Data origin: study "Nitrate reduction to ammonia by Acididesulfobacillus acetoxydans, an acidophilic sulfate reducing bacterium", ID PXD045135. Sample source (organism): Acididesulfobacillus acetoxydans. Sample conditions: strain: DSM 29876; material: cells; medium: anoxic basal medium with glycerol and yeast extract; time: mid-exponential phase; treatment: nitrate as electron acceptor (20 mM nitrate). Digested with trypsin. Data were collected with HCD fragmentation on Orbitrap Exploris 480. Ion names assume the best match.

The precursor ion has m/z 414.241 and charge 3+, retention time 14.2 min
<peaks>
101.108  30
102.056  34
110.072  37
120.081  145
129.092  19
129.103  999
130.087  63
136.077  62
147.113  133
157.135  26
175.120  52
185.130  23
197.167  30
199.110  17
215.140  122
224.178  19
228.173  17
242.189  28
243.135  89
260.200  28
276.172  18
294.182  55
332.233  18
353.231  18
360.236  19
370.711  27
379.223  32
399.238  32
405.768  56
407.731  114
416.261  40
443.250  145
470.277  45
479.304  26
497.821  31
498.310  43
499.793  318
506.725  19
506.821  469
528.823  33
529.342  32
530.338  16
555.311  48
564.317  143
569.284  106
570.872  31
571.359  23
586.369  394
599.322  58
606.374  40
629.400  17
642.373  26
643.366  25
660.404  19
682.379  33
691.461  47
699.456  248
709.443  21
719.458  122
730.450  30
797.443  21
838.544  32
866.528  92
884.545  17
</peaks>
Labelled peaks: y1 +R 175.120, y6 2+ 379.223, y7 2+ +G 407.731, y8 2+ +A 443.250, y9 2+ +L 499.793, y10 2+ +E 564.317, b2 +LE 243.135, y5-H2O 642.373, y6-NH3 2+ 370.711, y10-H2O 2+ 555.311, a2 215.140, imm E 102.056
Potential peptides:
  LELAGPETVRR (prob. 0.99)
Chemical formula: C53H93N17O17 | Calculated monoisotopic mass: 1239.6935 Da | Matched intensity: 22% | Bond coverage: 6 of 10 | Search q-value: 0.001 | Species: Acididesulfobacillus acetoxydans | Neutral mass: 1239.701 Da | Residues the ladder does not order: P6-R10